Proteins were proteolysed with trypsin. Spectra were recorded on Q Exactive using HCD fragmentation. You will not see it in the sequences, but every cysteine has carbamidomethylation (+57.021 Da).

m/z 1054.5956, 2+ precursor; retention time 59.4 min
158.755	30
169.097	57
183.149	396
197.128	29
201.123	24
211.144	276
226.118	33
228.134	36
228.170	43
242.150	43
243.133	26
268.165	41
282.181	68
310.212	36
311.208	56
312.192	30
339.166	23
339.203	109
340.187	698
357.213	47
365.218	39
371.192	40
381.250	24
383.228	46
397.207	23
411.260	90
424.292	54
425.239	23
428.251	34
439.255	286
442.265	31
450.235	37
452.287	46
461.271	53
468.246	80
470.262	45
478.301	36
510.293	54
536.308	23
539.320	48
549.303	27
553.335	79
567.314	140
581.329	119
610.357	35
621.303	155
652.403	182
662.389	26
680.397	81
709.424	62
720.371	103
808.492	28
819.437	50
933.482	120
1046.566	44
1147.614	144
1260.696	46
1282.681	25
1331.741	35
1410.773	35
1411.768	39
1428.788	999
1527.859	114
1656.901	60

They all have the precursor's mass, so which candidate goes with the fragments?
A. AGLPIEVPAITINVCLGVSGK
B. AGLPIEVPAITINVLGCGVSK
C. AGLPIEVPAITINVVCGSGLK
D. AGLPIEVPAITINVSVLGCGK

AGLPIEVPAITINVVCGSGLK, listed as C.

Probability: 0.99
Fragment annotation:
  461.271 y5+
  621.303 y6+
  720.371 y7+
  819.437 y8+
  933.482 y9+
  1046.566 y10+
  1147.614 y11+
  1260.696 y12+
  1331.741 y13+
  1428.788 y14+
  1527.859 y15+
  1656.901 y16+
  242.150 b3+
  339.203 b4+
  452.287 b5+
  581.329 b6+
  680.397 b7+
  1410.773 y14-H2O+
  1411.768 y14-NH3+
  662.389 b7-H2O+
  311.208 a4+
  424.292 a5+
  553.335 a6+
  652.403 a7+
  169.097 internal PA
  183.149 internal LP-CO
  197.128 internal VP
  211.144 internal LP
  228.134 internal IN
  243.133 internal IE
  268.165 internal GLP
  282.181 internal PAI
  340.187 internal PIE
  381.250 internal GLPI
  383.228 internal PAIT
  397.207 internal EVPA
  428.251 internal TINV
  439.255 internal PIEV
  442.265 internal ITIN
  536.308 internal PIEVP
  610.357 internal PAITIN